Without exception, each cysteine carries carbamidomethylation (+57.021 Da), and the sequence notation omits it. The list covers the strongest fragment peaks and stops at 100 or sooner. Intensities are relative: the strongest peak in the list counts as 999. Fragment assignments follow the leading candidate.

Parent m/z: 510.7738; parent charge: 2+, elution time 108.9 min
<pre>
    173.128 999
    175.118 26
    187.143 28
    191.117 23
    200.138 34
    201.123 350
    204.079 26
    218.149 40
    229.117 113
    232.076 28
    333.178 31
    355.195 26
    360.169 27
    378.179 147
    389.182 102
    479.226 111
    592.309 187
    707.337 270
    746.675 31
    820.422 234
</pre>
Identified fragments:
  173.13 a2
  200.14 y2-H2O
  201.12 b2
  204.08 int(CA-CO)
  218.15 y2
  229.12 int(LD)
  232.08 int(CA)
  360.17 y3-H2O
  378.18 y3
  479.23 y4
  592.31 y5
  707.34 y6
  820.42 y7
Potential peptides: {"SLLDLTCAK": "99%"}
PTMs: only the fixed ones
Elemental formula: C43H77N11O15S
Mass error: +0.9 ppm
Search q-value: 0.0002

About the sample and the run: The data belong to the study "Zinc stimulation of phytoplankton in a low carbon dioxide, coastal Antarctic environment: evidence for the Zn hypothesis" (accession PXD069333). Experimental condition: organism: marine phytoplankton community (marine metagenome); material: seawater particulate biomass on GFF filter; setting: coastal Antarctic surface ocean, shipboard incubation. Proteolysis was carried out with trypsin. Mass spectrometer: Orbitrap Fusion.